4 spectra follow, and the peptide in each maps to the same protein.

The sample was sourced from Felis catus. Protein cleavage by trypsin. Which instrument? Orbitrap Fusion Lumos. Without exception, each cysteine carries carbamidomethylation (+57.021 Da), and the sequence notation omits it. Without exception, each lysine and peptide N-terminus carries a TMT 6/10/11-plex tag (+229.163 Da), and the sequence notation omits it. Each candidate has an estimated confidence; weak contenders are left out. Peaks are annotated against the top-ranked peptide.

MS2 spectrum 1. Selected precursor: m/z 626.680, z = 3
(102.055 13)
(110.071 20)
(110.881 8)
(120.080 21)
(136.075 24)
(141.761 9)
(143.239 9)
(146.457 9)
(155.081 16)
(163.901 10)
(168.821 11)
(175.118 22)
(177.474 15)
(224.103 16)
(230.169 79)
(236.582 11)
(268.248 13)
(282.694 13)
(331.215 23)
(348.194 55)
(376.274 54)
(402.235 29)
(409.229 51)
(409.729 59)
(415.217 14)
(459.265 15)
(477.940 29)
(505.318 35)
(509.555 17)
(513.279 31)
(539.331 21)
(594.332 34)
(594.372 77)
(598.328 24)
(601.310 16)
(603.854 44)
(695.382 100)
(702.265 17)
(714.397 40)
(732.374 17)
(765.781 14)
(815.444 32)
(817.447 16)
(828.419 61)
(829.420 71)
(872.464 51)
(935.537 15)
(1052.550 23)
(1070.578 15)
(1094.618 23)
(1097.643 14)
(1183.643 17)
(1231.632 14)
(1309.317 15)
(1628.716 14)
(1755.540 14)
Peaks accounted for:
* 175.118 = y(1)
* 598.328 = y(6)
* 695.382 = y(7)
* 348.194 = y(7)^2
* 601.310 = b(4)
* 714.397 = b(5)
* 815.444 = b(6)
* 872.464 = b(7)
* 1183.643 = b(10)
* 1052.550 = b(9)-H2O
* 102.055 = Imm-E
* 230.169 = tag ion
Proposed sequence: QGEGLTGPTLPPGTPAR
Reliability: 99%

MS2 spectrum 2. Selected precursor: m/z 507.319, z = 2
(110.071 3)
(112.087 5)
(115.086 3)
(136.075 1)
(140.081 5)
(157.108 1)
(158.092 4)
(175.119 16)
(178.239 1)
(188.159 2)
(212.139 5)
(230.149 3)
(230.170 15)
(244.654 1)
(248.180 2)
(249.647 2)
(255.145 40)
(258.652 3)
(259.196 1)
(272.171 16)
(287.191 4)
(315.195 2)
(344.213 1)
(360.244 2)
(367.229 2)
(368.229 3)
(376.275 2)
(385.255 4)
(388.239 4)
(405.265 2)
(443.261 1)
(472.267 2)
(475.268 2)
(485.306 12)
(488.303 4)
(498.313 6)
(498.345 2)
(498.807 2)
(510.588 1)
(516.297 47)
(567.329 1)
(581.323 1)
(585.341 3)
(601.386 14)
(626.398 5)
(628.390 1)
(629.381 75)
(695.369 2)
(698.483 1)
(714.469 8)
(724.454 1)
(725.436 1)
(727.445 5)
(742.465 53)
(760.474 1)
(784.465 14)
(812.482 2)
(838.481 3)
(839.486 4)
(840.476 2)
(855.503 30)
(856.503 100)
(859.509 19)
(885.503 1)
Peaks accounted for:
* 175.119 = y(1)
* 272.171 = y(2)
* 385.255 = y(3)
* 626.398 = y(5)
* 727.445 = y(6)
* 287.191 = b(1)
* 388.239 = b(2)
* 516.297 = b(3)
* 629.381 = b(4)
* 742.465 = b(5)
* 157.108 = y(1)-H2O
* 158.092 = y(1)-NH3
* 255.145 = y(2)-NH3
* 368.229 = y(3)-NH3
* 724.454 = b(5)-H2O
* 725.436 = b(5)-NH3
* 259.196 = a(1)
* 360.244 = a(2)
* 488.303 = a(3)
* 601.386 = a(4)
* 714.469 = a(5)
* 498.313 = precursor-H2O^2
* 498.807 = precursor-NH3^2
* 112.087 = Imm-R-NH3
* 230.170 = tag ion
Proposed sequence: GTQLLPR
Reliability: 99%

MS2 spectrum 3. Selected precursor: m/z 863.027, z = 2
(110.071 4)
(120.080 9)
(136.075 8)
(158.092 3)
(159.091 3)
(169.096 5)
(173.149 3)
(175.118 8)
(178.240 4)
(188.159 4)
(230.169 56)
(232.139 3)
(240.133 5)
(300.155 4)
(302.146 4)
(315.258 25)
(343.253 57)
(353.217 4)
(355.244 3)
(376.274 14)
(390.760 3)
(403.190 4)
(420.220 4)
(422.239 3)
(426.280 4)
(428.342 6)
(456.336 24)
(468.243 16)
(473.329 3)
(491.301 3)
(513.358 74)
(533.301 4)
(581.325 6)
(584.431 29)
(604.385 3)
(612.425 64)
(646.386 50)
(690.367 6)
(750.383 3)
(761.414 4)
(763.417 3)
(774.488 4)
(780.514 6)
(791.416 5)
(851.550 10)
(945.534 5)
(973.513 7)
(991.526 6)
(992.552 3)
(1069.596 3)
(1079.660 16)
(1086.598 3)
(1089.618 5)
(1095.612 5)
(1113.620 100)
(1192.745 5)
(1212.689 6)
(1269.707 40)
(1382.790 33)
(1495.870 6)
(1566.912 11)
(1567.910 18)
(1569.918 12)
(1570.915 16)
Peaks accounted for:
* 175.118 = y(1)
* 232.139 = y(2)
* 420.220 = y(4)
* 533.301 = y(5)
* 646.386 = y(6)
* 761.414 = y(7)
* 945.534 = y(9)
* 1113.620 = y(11)
* 1212.689 = y(12)
* 1269.707 = y(13)
* 1382.790 = y(14)
* 343.253 = b(1)
* 456.336 = b(2)
* 513.358 = b(3)
* 612.425 = b(4)
* 780.514 = b(6)
* 851.550 = b(7)
* 1079.660 = b(9)
* 1192.745 = b(10)
* 158.092 = y(1)-NH3
* 302.146 = y(3)-NH3
* 403.190 = y(4)-NH3
* 1095.612 = y(11)-H2O
* 315.258 = a(1)
* 428.342 = a(2)
* 584.431 = a(4)
* 169.096 = int. PA
* 240.133 = int. PAA
* 300.155 = int. ALD
* 353.217 = int. PAAL
* 468.243 = int. PAALD
* 581.325 = int. PAALDL
* 230.169 = tag ion
Proposed sequence: LIGVPAALDLITSGR
Reliability: 99%

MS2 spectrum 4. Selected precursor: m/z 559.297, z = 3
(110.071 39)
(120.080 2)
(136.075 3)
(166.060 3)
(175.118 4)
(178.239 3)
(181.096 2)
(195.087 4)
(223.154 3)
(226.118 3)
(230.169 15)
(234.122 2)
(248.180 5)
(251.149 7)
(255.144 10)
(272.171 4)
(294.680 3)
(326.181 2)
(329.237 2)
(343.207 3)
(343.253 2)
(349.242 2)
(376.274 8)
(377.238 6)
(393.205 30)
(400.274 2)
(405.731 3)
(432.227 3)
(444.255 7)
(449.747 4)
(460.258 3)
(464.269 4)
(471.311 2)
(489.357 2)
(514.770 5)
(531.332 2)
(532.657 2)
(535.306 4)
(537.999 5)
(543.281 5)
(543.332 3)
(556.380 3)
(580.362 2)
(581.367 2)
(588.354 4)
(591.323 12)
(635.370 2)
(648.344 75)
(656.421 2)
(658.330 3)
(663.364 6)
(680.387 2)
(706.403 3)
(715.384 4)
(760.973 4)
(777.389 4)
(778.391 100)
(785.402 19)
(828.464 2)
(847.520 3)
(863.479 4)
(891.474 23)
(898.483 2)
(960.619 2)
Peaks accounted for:
* 175.118 = y(1)
* 272.171 = y(2)
* 343.207 = y(3)
* 444.255 = y(4)
* 591.323 = y(5)
* 648.344 = y(6)
* 785.402 = y(7)
* 393.205 = y(7)^2
* 898.483 = y(8)
* 449.747 = y(8)^2
* 377.238 = b(1)
* 464.269 = b(2)
* 535.306 = b(3)
* 663.364 = b(5)
* 778.391 = b(6)
* 891.474 = b(7)
* 514.770 = b(8)^2
* 543.281 = b(9)^2
* 255.144 = y(2)-NH3
* 326.181 = y(3)-NH3
* 658.330 = b(11)-H2O^2
* 349.242 = a(1)
* 635.370 = a(5)
* 863.479 = a(7)
* 195.087 = int. HG
* 223.154 = int. IH-CO
* 251.149 = int. IH
* 110.071 = Imm-H
* 120.080 = Imm-F
* 230.169 = tag ion
Proposed sequence: FSAGADIHGFTAPR
Reliability: 99%

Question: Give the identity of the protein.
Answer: Peroxisomal bifunctional enzyme (EHHADH, A0ABI8A615).

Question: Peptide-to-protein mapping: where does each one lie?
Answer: FSAGADIHGFTAPR (140-153), GTQLLPR (218-224), LIGVPAALDLITSGR (225-239), QGEGLTGPTLPPGTPAR (618-634).

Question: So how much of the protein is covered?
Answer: 7% coverage, from 53 of 806 residues.